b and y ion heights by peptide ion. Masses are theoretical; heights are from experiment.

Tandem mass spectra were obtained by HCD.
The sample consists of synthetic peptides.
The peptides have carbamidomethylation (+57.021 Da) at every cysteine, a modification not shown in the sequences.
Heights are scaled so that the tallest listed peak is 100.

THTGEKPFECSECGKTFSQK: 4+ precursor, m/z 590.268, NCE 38
```
1460.615 <2.0> (y12)
1331.572 <2.1> (y11)
1171.541 <4.5> (y10)
1084.509 <2.3> (y9)
955.467 <7.8> (y8)
916.919 <1.6> (y15^2)
852.871 <15.0> (y14^2)
810.825 <2.1> (b14^2)
804.345 <7.0> (y13^2)
795.436 <9.4> (y7)
782.314 <1.5> (b13^2)
738.414 <2.3> (y6)
730.811 <8.7> (y12^2)
707.319 <8.4> (y18^3)
702.298 <3.5> (b12^2)
695.300 <2.0> (b18^3)
673.636 <1.5> (y17^3)
666.290 <7.3> (y11^2)
666.289 <7.3> (b17^3)
654.321 <5.2> (b6)
637.777 <2.5> (b11^2)
617.266 <2.6> (b16^3)
611.615 <2.6> (y15^3)
610.320 <21.1> (y5)
594.261 <5.1> (b10^2)
586.274 <7.4> (y10^2)
568.917 <5.5> (y14^3)
526.226 <8.0> (b5)
514.246 <1.2> (b9^2)
509.272 <9.6> (y4)
478.237 <7.2> (y8^2)
449.725 <1.4> (b8^2)
397.183 <2.8> (b4)
376.190 <2.2> (b7^2)
369.711 <1.2> (y6^2)
362.203 <16.3> (y3)
340.162 <11.9> (b3)
275.171 <3.8> (y2)
239.114 <100.0> (b2)
147.113 <19.7> (y1)
```

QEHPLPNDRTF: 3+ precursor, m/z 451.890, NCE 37
```
959.495 <11.3> (y8)
749.358 <100.0> (y6)
652.305 <59.2> (y5)
605.304 <5.8> (b5)
538.262 <22.0> (y4)
423.235 <29.2> (y3)
395.167 <31.0> (b3)
375.182 <16.0> (y6^2)
166.086 <72.7> (y1)
```

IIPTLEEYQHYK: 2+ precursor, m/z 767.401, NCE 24
```
1307.627 <10.6> (y10)
1109.526 <2.9> (y8)
996.442 <3.3> (y7)
867.400 <2.5> (y6)
710.859 <3.4> (y11^2)
654.317 <100.0> (y10^2)
447.235 <1.2> (y3)
227.175 <5.2> (b2)
147.113 <0.9> (y1)
```

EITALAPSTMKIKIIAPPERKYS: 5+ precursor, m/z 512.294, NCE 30
```
1173.663 <2.1> (y10)
1060.579 <6.5> (y9)
980.058 <6.1> (y17^2)
947.495 <16.0> (y8)
931.532 <6.7> (y16^2)
888.016 <3.4> (y15^2)
876.457 <55.7> (y7)
837.492 <2.3> (y14^2)
779.405 <24.4> (y6)
771.972 <4.3> (y13^2)
738.761 <2.4> (y20^3)
715.082 <7.4> (y19^3)
707.924 <4.6> (y12^2)
682.352 <3.5> (y5)
677.387 <28.4> (y18^3)
653.708 <100.0> (y17^3)
651.382 <6.0> (y11^2)
621.357 <31.5> (y16^3)
599.340 <2.8> (b6)
592.346 <15.0> (y15^3)
587.335 <9.4> (y10^2)
558.664 <5.3> (y14^3)
553.309 <2.9> (y4)
530.793 <10.6> (y9^2)
528.303 <8.2> (b5)
514.984 <2.0> (y13^3)
474.251 <20.1> (y8^2)
472.285 <3.2> (y12^3)
438.732 <81.2> (y7^2)
434.591 <1.8> (y11^3)
415.219 <15.6> (b4)
397.208 <31.8> (y3)
390.206 <4.9> (y6^2)
344.182 <3.0> (b3)
277.158 <2.3> (y4^2)
269.113 <3.3> (y2)
243.134 <9.5> (b2)
199.108 <1.1> (y3^2)
106.050 <6.8> (y1)
```

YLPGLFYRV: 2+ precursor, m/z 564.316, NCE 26
```
964.561 <0.3> (y8)
851.477 <40.4> (y7)
754.425 <7.7> (y6)
697.403 <3.3> (y5)
691.381 <0.1> (b6)
584.319 <6.0> (y4)
544.313 <0.3> (b5)
482.784 <1.4> (y8^2)
437.251 <1.8> (y3)
431.229 <0.4> (b4)
426.242 <100.0> (y7^2)
374.207 <0.1> (b3)
349.205 <0.2> (y5^2)
277.155 <7.9> (b2)
274.187 <0.3> (y2)
118.086 <0.1> (y1)
```

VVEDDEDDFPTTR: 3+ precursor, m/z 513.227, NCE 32
```
917.337 <21.5> (b8)
851.389 <4.7> (y7)
802.310 <10.4> (b7)
736.362 <8.4> (y6)
687.283 <8.4> (b6)
621.336 <15.0> (y5)
558.241 <16.4> (b5)
474.267 <100.0> (y4)
377.214 <9.7> (y3)
328.187 <5.8> (b3)
311.171 <16.3> (y5^2)
276.167 <5.9> (y2)
237.637 <10.5> (y4^2)
199.144 <38.5> (b2)
175.119 <38.1> (y1)
```

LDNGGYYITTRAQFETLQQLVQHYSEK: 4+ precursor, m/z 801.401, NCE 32
```
1473.770 <8.5> (y12)
1373.695 <10.2> (y22^2)
1372.722 <11.1> (y11)
1292.164 <28.2> (y21^2)
1210.632 <28.8> (y20^2)
1154.090 <28.5> (y19^2)
1131.579 <46.2> (y9)
1030.504 <30.6> (y26^3)
1003.521 <68.8> (y8)
976.482 <10.6> (b25^3)
954.147 <21.0> (y24^3)
939.473 <12.4> (y15^2)
935.140 <19.3> (y23^3)
916.133 <10.8> (y22^3)
890.437 <100.0> (y7)
875.444 <16.0> (y14^2)
865.413 <9.8> (b15^2)
861.778 <44.5> (y21^3)
807.424 <31.9> (y20^3)
791.368 <66.6> (y6)
769.729 <34.2> (y19^3)
737.388 <26.0> (y12^2)
727.357 <10.1> (b13^2)
702.364 <10.7> (y17^3)
686.865 <17.2> (y11^2)
663.310 <72.5> (y5)
630.323 <9.2> (y10^2)
566.293 <8.7> (y9^2)
526.251 <51.8> (y4)
502.264 <15.4> (y8^2)
363.187 <48.8> (y3)
343.161 <24.9> (b3)
332.158 <9.8> (y5^2)
276.155 <8.6> (y2)
229.118 <96.7> (b2)
147.113 <57.6> (y1)
```